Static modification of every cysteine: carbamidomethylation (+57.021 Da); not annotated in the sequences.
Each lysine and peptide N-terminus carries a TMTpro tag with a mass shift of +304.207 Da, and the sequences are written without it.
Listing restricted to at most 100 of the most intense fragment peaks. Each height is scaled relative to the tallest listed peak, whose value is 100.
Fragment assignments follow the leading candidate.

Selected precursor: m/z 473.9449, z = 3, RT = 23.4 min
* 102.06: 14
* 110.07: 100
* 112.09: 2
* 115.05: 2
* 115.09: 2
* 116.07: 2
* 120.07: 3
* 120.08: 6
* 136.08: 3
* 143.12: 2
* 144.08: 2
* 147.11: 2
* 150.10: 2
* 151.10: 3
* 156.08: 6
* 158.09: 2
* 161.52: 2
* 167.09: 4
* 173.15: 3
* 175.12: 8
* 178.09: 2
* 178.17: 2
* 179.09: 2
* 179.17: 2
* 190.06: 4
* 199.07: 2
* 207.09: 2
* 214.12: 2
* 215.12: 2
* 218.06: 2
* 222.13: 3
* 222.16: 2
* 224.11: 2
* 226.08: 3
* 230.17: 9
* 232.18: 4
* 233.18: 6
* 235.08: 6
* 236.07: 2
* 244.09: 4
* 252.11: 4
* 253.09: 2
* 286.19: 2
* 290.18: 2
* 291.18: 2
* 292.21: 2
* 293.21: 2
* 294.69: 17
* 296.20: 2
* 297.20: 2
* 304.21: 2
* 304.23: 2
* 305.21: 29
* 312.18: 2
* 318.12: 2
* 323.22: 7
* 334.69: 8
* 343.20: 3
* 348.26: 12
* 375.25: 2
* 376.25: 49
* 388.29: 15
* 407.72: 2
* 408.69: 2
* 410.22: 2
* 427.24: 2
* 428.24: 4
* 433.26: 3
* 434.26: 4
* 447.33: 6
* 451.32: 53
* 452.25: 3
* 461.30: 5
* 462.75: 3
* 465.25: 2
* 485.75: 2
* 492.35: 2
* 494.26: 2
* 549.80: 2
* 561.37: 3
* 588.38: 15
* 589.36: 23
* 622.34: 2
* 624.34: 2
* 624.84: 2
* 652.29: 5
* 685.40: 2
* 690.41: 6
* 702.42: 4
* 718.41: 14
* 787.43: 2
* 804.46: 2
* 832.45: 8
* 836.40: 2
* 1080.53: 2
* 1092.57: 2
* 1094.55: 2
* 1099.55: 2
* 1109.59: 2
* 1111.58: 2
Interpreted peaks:
102.06  immonium E
110.07  immonium H
214.12  internal VN
224.11  internal NH-CO
226.08  internal NE-H2O
244.09  internal NE
252.11  internal NH
294.69  y2^2+
305.21  intact tag
343.20  y3-NH3^2+
348.26  a1
376.25  b1
407.72  y4-NH3^2+
447.33  a2
451.32  y1
561.37  a3
588.38  y2
589.36  b3
685.40  y3-NH3
690.41  a4
702.42  y3
718.41  b4
804.46  a5
832.45  b5
Leading candidate: AVNENHK
P(correct): 95%
Share of listed intensity explained: 63%
Cleavages seen: 5 of 6
Taxon: Homo sapiens
Measured neutral mass: 1418.813 Da
Residues whose order the peaks leave open: V2-N3

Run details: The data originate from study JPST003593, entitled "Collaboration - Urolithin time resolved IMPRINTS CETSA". Species of origin: Homo sapiens. Sample details: strain: HEK293; material: cells; fraction: 8. The proteins underwent trypsin digestion. Instrument used: Q Exactive. Fragmentation used: HCD.